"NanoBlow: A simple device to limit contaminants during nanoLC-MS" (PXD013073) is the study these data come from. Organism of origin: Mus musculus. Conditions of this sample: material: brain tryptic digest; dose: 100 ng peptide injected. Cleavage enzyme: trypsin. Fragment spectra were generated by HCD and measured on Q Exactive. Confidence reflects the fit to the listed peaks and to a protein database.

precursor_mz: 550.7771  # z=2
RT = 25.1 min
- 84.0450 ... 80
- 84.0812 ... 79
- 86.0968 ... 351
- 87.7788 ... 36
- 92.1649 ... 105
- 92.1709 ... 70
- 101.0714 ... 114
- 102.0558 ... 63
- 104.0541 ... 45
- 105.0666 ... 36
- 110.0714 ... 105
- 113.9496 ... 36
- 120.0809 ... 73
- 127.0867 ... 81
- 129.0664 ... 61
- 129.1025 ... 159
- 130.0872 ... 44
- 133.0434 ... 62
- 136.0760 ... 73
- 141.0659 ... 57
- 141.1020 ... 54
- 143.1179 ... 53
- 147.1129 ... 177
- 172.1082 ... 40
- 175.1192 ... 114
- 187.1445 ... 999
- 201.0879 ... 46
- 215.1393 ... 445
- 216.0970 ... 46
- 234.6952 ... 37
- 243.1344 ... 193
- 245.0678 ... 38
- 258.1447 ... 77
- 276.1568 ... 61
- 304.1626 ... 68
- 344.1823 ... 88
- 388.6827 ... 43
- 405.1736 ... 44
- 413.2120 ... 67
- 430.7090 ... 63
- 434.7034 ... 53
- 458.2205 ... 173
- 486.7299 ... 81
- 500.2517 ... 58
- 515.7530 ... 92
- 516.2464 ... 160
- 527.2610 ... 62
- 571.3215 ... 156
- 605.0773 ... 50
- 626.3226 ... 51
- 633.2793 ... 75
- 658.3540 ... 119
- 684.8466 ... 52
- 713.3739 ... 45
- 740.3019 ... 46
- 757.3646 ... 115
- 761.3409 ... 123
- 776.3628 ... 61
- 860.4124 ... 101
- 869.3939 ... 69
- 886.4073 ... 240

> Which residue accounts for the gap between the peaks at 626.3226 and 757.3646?
Gap of 131.0420 observed, consistent with residue mass 131.0405 for methionine (M).

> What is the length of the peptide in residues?
Its length is 9 residues.

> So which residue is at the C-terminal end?
That is lysine (K).

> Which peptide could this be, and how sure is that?
1. TLEMVNHEK (prob. 99%)

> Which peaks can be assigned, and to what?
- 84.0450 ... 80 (E-18 immonium)
- 84.0812 ... 79 (K-17 immonium)
- 86.0968 ... 351 (L/I immonium)
- 87.7788 ... 36 (none)
- 92.1649 ... 105 (none)
- 92.1709 ... 70 (none)
- 101.0714 ... 114 (none)
- 102.0558 ... 63 (E immonium)
- 104.0541 ... 45 (M immonium)
- 105.0666 ... 36 (none)
- 110.0714 ... 105 (H immonium)
- 113.9496 ... 36 (none)
- 120.0809 ... 73 (none)
- 127.0867 ... 81 (none)
- 129.0664 ... 61 (none)
- 129.1025 ... 159 (y1-18)
- 130.0872 ... 44 (y1-17)
- 133.0434 ... 62 (none)
- 136.0760 ... 73 (none)
- 141.0659 ... 57 (none)
- 141.1020 ... 54 (none)
- 143.1179 ... 53 (none)
- 147.1129 ... 177 (y1)
- 172.1082 ... 40 (none)
- 175.1192 ... 114 (none)
- 187.1445 ... 999 (a2)
- 201.0879 ... 46 (none)
- 215.1393 ... 445 (b2)
- 216.0970 ... 46 (none)
- 234.6952 ... 37 (none)
- 243.1344 ... 193 (int(LE))
- 245.0678 ... 38 (none)
- 258.1447 ... 77 (y2-18)
- 276.1568 ... 61 (y2)
- 304.1626 ... 68 (none)
- 344.1823 ... 88 (b3)
- 388.6827 ... 43 (none)
- 405.1736 ... 44 (none)
- 413.2120 ... 67 (y3)
- 430.7090 ... 63 (none)
- 434.7034 ... 53 (y7-18(2+))
- 458.2205 ... 173 (none)
- 486.7299 ... 81 (none)
- 500.2517 ... 58 (y8(2+))
- 515.7530 ... 92 (none)
- 516.2464 ... 160 (none)
- 527.2610 ... 62 (y4)
- 571.3215 ... 156 (none)
- 605.0773 ... 50 (none)
- 626.3226 ... 51 (y5)
- 633.2793 ... 75 (none)
- 658.3540 ... 119 (none)
- 684.8466 ... 52 (none)
- 713.3739 ... 45 (none)
- 740.3019 ... 46 (none)
- 757.3646 ... 115 (y6)
- 761.3409 ... 123 (none)
- 776.3628 ... 61 (none)
- 860.4124 ... 101 (none)
- 869.3939 ... 69 (y7-17)
- 886.4073 ... 240 (y7)

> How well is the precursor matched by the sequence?
Referenced to the computed m/z of 550.7739, the error is +5.9 ppm.

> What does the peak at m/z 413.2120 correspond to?
m/z 413.2120 is identified as y3, representing the last 3 residues (HEK), charge 1+.